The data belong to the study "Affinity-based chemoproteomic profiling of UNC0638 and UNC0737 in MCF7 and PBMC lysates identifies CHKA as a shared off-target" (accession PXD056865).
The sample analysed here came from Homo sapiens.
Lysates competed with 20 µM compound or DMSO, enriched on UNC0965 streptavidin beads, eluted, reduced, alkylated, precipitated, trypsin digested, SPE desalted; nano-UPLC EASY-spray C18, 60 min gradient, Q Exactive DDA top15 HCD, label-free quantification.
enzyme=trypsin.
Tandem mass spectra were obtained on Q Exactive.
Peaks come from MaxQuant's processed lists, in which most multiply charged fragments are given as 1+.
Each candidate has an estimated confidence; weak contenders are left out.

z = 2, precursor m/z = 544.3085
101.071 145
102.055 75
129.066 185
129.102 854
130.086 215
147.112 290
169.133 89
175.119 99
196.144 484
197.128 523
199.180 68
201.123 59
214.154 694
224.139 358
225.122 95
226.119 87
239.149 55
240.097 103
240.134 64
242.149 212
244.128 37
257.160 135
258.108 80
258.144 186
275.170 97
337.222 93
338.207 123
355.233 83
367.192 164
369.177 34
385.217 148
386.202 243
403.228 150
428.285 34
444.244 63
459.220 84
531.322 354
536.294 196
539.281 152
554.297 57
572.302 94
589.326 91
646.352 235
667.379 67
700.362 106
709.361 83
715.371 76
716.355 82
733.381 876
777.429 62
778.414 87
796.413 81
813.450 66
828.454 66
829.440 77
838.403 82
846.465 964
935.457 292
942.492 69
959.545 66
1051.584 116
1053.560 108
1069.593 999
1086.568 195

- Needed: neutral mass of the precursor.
  The value is 1086.602 Da, the product of (m/z − 1.00728) and 2.

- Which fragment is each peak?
  101.07: a1, 129.10: y1-H2O, 130.09: y1-NH3, 147.11: y1, 201.12: int LS, 214.15: a2, 224.14: b2-H2O, 225.12: b2-NH3, 242.15: b2, 244.13: int DK, 257.16: y2-H2O, 258.14: y2-NH3, 275.17: y2, 337.22: b3-H2O, 338.21: b3-NH3, 355.23: b3, 367.19: y6^2, 385.22: y3-H2O, 386.20: y3-NH3, 403.23: y3, 444.24: int LSDK, 459.22: int SDKQ, 531.32: y4, 539.28: b5-H2O, 646.35: y5, 667.38: b6-H2O, 715.37: y6-H2O, 716.36: y6-NH3, 733.38: y6, 796.41: b7-NH3, 813.45: b7, 828.45: y7-H2O, 829.44: y7-NH3, 846.47: y7, 959.55: y8

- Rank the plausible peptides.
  {"QLLSDKQQK": "99%"}

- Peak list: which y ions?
  y1, y2, y3, y4, y5, y6, y7 and y8.

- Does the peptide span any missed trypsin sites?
  Missed cleavage count: 1; located after K6.

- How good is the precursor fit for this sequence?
  Using the theoretical m/z of 544.3089, one obtains an error of -0.8 ppm.

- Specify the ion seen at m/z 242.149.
  m/z: 242.149 | Ion: b2 | Description: the first 2 residues (QL), charge 1+